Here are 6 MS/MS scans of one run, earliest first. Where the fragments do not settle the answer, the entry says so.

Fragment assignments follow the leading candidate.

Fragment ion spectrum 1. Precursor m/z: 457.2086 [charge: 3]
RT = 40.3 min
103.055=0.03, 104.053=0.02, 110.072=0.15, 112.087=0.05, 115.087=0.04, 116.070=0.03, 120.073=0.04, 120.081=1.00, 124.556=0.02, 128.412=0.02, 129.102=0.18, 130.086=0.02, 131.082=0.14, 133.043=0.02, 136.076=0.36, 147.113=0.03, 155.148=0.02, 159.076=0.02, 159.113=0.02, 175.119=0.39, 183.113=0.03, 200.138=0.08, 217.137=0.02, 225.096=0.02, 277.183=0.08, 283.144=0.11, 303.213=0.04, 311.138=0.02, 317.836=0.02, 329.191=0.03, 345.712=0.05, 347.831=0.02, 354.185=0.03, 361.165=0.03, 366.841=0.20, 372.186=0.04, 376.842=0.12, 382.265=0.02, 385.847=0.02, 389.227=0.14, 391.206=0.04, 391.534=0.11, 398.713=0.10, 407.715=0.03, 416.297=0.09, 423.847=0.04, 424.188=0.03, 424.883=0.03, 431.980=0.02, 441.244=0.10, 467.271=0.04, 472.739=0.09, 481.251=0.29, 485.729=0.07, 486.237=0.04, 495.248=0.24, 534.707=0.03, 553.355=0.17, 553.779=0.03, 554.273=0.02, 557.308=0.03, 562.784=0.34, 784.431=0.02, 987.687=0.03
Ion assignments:
* 110.072 = H immonium
* 112.087 = R-NH3 immonium
* 120.081 = F immonium
* 136.076 = Y immonium
* 175.119 = y1+
* 200.138 = y3-NH3++
* 225.096 = int. SH
* 277.183 = y4++
* 283.144 = a2+
* 303.213 = y2+
* 311.138 = b2+
* 345.712 = y5++
* 389.227 = y6++
* 416.297 = y3+
* 481.251 = y8-H3PO4++
* 553.355 = y4+
* 562.784 = y9-H3PO4++
Proposed peptides:
- FYS[Phospho]DSHHLKR	99%
Modified residues: phosphorylation on S3; Theoretical neutral mass: 1368.5976 Da; Precursor error: +4.6 ppm; Protein match: PHD finger protein 3 (PHF3, Q92576)

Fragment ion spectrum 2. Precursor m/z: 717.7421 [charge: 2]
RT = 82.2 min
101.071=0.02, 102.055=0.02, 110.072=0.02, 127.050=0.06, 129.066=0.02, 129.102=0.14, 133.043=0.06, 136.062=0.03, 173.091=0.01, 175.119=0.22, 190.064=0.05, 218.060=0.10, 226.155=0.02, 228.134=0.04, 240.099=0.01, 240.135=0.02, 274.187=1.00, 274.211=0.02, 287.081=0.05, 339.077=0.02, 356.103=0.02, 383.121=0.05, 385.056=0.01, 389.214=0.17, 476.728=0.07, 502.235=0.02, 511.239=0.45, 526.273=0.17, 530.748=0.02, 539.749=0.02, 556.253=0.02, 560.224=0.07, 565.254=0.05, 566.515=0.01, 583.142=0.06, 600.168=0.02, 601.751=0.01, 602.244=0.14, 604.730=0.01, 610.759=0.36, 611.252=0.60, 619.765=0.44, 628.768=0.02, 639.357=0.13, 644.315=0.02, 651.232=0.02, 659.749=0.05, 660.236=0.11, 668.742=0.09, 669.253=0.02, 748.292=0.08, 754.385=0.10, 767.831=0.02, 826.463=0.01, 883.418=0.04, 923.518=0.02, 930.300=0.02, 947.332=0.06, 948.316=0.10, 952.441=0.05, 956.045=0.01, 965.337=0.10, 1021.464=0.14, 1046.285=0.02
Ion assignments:
* 102.055 = E immonium
* 110.072 = H immonium
* 133.043 = a1+
* 175.119 = y1+
* 190.064 = a2+
* 218.060 = b2+
* 274.187 = y2+
* 287.081 = b3-H3PO4+
* 385.056 = b3+
* 389.214 = y3+
* 476.728 = y8-H3PO4++
* 526.273 = y4+
* 560.224 = y9-H3PO4++
* 639.357 = y5+
* 754.385 = y6+
* 952.441 = y8-H3PO4+
Proposed peptides:
- C[Carbamidomethyl]GS[Phospho]S[Phospho]EDLHDVR	99%
Modified residues: carbamidomethylation on C1, phosphorylation on S3 and phosphorylation on S4; Theoretical neutral mass: 1433.4684 Da; Precursor error: +0.9 ppm; Protein match: Isoform 2 of Hepatoma-derived growth factor-related protein 2 (HDGFL2, Q7Z4V5-2)

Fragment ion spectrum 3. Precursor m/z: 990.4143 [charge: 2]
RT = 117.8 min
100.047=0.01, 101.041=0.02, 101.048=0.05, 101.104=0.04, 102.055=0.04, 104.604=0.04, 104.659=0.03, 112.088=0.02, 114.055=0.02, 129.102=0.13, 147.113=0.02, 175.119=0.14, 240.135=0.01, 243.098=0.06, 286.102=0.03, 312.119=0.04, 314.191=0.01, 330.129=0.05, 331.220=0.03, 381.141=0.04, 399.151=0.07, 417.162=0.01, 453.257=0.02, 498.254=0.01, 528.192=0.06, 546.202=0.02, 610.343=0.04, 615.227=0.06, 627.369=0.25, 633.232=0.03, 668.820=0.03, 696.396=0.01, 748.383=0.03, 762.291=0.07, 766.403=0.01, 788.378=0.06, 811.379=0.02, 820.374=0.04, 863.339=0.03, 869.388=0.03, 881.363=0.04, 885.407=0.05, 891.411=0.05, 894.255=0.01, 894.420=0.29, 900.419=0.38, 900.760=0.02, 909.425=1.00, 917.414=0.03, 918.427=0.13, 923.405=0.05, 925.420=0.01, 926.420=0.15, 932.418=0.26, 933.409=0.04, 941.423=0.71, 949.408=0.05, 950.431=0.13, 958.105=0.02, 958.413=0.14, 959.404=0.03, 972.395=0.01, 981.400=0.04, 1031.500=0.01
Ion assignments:
* 102.055 = E immonium
* 112.088 = R-NH3 immonium
* 114.055 = b1+
* 175.119 = y1+
* 243.098 = b2+
* 312.119 = b3-H2O+
* 314.191 = y2-NH3+
* 330.129 = b3+
* 331.220 = y2+
* 399.151 = b4-H2O+
* 417.162 = b4+
* 453.257 = int. PAQR
* 528.192 = b5-H2O+
* 546.202 = b5+
* 610.343 = y5-NH3+
* 615.227 = b6-H2O+
* 627.369 = y5+
* 633.232 = b6+
* 668.820 = y12-H3PO4++
* 696.396 = y6-H3PO4+
* 762.291 = b7-H2O+
* 820.374 = y15-H3PO4++
* 863.339 = b8-H2O+
* 941.423 = parent-H3PO4++
* 958.413 = parent-CH4SO++
* 981.400 = parent-H2O++
Proposed peptides:
- [Acetyl]-AESSESFTM[Oxidation]ASS[Phospho]PAQRR	95%
Modified residues: acetylation on the N-terminus, oxidation on M9 and phosphorylation on S12; Theoretical neutral mass: 1978.8092 Da; Precursor error: +2.5 ppm; Protein match: DNA replication licensing factor MCM2 (MCM2, P49736)

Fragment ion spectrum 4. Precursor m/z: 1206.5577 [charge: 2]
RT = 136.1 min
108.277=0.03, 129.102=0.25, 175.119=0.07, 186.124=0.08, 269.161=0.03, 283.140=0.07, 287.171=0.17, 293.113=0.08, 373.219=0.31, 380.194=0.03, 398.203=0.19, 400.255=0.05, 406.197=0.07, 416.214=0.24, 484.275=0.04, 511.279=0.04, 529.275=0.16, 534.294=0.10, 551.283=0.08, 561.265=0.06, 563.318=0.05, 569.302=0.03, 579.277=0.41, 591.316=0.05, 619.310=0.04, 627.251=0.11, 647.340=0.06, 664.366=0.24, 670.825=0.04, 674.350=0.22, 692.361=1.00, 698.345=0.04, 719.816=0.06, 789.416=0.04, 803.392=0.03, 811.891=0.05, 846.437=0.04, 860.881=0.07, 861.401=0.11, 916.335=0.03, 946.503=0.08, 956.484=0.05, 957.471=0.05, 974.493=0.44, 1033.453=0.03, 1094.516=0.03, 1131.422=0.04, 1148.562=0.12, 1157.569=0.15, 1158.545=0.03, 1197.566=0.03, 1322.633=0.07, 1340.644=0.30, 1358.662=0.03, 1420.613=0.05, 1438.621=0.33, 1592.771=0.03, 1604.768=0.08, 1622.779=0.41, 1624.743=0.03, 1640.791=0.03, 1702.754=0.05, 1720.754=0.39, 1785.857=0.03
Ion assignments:
* 175.119 = y1+
* 186.124 = int. GK
* 269.161 = b3-H2O+
* 283.140 = int. PGQ
* 287.171 = b3+
* 293.113 = int. EY
* 373.219 = y3+
* 380.194 = int. PGQP
* 398.203 = b4-H2O+
* 406.197 = int. EYI
* 416.214 = b4+
* 529.275 = y5-H3PO4+
* 534.294 = int. KEYI
* 551.283 = a5+
* 561.265 = b5-H2O+
* 579.277 = b5+
* 627.251 = y5+
* 664.366 = a6+
* 670.825 = y13-H3PO4++
* 674.350 = b6-H2O+
* 692.361 = b6+
* 719.816 = y13++
* 789.416 = b7+
* 811.891 = y16-H3PO4++
* 846.437 = b8+
* 860.881 = y16++
* 916.335 = y8+
* 946.503 = a9+
* 956.484 = b9-H2O+
* 957.471 = b9-NH3+
* 974.493 = b9+
* 1033.453 = y10-H3PO4+
* 1131.422 = y10+
* 1157.569 = parent-H3PO4++
* 1340.644 = y13-H3PO4+
* 1420.613 = y13-H2O+
* 1438.621 = y13+
* 1622.779 = y16-H3PO4+
* 1702.754 = y16-H2O+
* 1720.754 = y16+
* 1785.857 = b17+
Proposed peptides:
- TGKEYIPGQPPLSQSSDSS[Phospho]PTR	80%
- TGKEYIPGQPPLSQSSDS[Phospho]SPTR	15%
Protein match: Bifunctional glutamate/proline--tRNA ligase (EPRS1, P07814)

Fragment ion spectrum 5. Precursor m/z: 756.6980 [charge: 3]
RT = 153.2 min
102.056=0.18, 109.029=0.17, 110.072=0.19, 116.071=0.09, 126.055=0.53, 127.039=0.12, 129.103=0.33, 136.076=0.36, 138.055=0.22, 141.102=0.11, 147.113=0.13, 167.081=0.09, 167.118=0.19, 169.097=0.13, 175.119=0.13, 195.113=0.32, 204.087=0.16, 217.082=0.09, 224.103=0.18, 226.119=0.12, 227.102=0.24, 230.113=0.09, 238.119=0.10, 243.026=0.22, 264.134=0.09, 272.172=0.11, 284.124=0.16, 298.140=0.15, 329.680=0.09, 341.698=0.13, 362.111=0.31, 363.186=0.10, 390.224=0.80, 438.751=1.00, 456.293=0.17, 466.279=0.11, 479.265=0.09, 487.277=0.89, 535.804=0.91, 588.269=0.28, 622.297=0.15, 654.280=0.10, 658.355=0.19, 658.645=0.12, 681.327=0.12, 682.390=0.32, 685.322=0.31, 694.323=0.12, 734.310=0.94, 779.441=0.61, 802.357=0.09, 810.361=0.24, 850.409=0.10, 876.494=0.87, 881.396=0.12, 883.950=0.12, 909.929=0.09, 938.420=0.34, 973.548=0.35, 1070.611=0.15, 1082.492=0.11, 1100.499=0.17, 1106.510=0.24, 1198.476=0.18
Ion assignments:
* 102.056 = E immonium
* 110.072 = H immonium
* 136.076 = Y immonium
* 141.102 = int. PA-CO
* 167.118 = int. PP-CO
* 169.097 = int. PA
* 195.113 = int. PP
* 227.102 = int. EP
* 230.113 = int. TQ
* 298.140 = int. AEP
* 341.698 = y6++
* 390.224 = y7++
* 438.751 = y8++
* 456.293 = y4+
* 487.277 = y9++
* 535.804 = y10++
* 682.390 = y6+
* 779.441 = y7+
* 876.494 = y8+
* 973.548 = y9+
* 1100.499 = b10-H3PO4+
* 1198.476 = b10+
Proposed peptides:
- YS[Phospho]TLHTQSAEPPPPPEPARI	35%
- YSTLHTQS[Phospho]AEPPPPPEPARI	25%
- YST[Phospho]LHTQSAEPPPPPEPARI	15%
- YSTLHT[Phospho]QSAEPPPPPEPARI	10%
Protein match: CD99 antigen-like protein 2 (CD99L2, Q8TCZ2)

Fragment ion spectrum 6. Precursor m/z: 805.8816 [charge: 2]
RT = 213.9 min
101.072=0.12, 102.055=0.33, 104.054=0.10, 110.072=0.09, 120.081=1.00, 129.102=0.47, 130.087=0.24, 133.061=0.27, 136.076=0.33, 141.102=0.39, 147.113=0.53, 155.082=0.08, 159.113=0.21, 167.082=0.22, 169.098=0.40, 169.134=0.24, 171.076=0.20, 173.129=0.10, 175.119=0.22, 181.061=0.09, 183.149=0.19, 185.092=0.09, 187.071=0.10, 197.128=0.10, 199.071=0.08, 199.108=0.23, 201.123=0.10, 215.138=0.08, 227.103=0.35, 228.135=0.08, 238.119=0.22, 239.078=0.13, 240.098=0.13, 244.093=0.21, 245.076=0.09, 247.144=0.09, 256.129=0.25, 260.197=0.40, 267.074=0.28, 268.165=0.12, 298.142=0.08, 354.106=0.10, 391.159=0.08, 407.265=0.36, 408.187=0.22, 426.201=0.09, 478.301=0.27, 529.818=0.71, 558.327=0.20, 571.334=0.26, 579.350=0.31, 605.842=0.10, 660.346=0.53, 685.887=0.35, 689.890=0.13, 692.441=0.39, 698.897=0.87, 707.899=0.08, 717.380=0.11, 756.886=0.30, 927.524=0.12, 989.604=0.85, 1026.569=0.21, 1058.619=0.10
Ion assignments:
* 120.081 = F immonium
* 129.102 = y1-H2O+
* 130.087 = y1-NH3+
* 147.113 = y1+
* 167.082 = int. PS-H2O
* 169.098 = b2-H3PO4+
* 173.129 = int. SI-CO
* 185.092 = int. PS
* 197.128 = int. LT-H2O
* 201.123 = int. SI
* 215.138 = int. LT
* 239.078 = a2+
* 256.129 = b3-H3PO4+
* 260.197 = y2+
* 267.074 = b2+
* 354.106 = b3+
* 407.265 = y3+
* 478.301 = y4+
* 529.818 = y10-H3PO4++
* 579.350 = y5+
* 756.886 = parent-H3PO4++
* 989.604 = y9+
* 1058.619 = y10-H3PO4+
Proposed peptides:
- S[Phospho]VSTS[Phospho]PSILTAFLK	95%
Modified residues: phosphorylation on S1 and phosphorylation on S5; Theoretical neutral mass: 1609.7406 Da; Precursor error: +5.0 ppm; Protein match: G protein-regulated inducer of neurite outgrowth 3 (GPRIN3, Q6ZVF9)

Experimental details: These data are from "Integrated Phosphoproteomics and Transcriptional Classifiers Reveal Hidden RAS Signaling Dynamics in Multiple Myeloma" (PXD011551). Origin (species): Homo sapiens. Phosphoproteomics of human multiple myeloma cell lines to study RAS-related signaling. Here two lines, MM.1S and AMO-1, are profiled in three biological replicates each, label-free. Proteolysis was carried out with trypsin. Instrument = Q Exactive Plus; fragmentation = HCD.